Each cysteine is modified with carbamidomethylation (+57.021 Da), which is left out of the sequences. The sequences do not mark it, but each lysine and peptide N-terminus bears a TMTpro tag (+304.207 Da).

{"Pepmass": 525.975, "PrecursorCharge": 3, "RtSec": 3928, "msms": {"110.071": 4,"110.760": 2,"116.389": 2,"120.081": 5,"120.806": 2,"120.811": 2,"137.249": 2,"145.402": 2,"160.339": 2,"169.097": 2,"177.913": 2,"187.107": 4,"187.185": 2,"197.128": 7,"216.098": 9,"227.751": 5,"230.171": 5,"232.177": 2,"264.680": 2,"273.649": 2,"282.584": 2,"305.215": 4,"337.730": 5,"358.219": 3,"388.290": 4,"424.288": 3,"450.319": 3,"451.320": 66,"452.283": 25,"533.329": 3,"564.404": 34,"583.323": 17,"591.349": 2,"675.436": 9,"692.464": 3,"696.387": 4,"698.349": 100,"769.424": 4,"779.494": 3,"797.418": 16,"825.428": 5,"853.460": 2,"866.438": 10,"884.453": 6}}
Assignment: FMDVSQLK (confidence 99%)
Modified residues: only the fixed ones
Formula: C59[13C]14H120N12[15N]4O19S
Calculated monoisotopic mass: 1574.8987 Da
Species: Homo sapiens
Peak annotations:
451.320,y1
564.404,y2
692.464,y3
779.494,y4
452.283,b1
583.323,b2
698.349,b3
797.418,b4
884.453,b5
675.436,y3-NH3
866.438,b5-H2O
424.288,a1
769.424,a4
169.097,int(VS-H2O)
187.107,int(VS)
216.098,int(SQ)
120.081,imm(F)
305.215,intact tag

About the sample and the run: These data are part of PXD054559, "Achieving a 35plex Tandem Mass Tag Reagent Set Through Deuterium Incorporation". The material is from Homo sapiens. Sample details: material: cells. The protease used was trypsin. Peptide fragmentation: HCD.